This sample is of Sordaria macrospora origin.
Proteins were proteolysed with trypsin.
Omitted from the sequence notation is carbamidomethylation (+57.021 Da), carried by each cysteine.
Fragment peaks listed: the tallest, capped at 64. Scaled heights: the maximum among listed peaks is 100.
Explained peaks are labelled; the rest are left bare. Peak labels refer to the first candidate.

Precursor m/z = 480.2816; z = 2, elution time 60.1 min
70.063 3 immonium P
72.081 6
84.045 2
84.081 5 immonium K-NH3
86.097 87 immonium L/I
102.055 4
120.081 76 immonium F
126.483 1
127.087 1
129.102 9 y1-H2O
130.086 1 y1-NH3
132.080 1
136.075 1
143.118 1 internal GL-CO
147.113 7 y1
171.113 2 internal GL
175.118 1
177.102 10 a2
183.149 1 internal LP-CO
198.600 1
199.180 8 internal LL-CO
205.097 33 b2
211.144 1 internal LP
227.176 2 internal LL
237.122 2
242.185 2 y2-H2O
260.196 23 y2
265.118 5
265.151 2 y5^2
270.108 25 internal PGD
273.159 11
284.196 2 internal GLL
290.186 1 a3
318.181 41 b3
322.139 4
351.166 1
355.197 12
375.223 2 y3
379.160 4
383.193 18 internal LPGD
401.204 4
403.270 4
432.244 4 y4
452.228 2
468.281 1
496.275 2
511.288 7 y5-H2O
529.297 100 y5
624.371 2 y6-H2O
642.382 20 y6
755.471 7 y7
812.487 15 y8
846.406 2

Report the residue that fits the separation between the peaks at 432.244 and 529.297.
For a gap of 97.053, the match is proline (P), with residue mass 97.053.

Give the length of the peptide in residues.
It has 9 residues.

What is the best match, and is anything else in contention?
* FGLLPGDLK	99%

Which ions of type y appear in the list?
y1, y2, y3, y4, y5, y6, y7 and y8.